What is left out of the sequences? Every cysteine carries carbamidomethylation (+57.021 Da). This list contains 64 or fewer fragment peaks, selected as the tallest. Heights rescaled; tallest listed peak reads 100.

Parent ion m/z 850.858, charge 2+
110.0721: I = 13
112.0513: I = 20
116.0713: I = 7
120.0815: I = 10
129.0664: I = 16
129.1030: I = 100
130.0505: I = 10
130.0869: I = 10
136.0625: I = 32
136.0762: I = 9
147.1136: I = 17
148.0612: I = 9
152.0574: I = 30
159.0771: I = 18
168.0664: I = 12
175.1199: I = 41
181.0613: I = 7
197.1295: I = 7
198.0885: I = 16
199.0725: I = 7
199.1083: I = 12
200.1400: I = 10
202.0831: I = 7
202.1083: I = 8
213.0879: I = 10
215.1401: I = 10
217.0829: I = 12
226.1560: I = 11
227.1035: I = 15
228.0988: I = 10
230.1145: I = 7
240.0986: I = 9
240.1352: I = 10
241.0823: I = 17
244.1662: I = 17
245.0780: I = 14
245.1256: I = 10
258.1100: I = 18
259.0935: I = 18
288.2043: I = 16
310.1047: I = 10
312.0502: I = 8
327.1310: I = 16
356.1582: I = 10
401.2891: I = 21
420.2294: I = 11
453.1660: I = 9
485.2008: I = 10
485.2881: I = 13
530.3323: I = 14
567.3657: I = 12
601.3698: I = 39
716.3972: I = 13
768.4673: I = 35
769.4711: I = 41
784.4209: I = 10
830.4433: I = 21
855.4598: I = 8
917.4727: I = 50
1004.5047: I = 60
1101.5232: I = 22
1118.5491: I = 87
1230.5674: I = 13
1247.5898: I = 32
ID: TGS[+79.9663]QENSSNDAEIIR
Certainty: good
PTMs: phosphorylation on S3; Molecular formula: C63H106N21O32P; Bonds covered: 12 of 14; Protein: Uncharacterized protein (A0A913YMK6); Residues: 120-134; Organism: Exaiptasia diaphana; Order not shown by the fragments: T1-G2, S3-Q4
Peaks accounted for: 159.0771 is b2; 175.1199 is y1; 228.0988 is b3-H3PO4; 288.2043 is y2; 356.1582 is b4-H3PO4; 401.2891 is y3; 485.2008 is b5-H3PO4; 530.3323 is y4; 601.3698 is y5; 716.3972 is y6; 830.4433 is y7; 917.4727 is y8; 1004.5047 is y9; 1101.5232 is y10-NH3; 1118.5491 is y10; 1230.5674 is y11-NH3; 1247.5898 is y11

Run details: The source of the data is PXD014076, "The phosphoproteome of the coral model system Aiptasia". Source organism: Exaiptasia diaphana. Recorded for this sample: material: whole anemones; extract: TiO2 phosphopeptide enrichment after high pH fractionation. The proteins were cleaved with trypsin. The software merged each recognised isotope cluster into one peak at charge 1.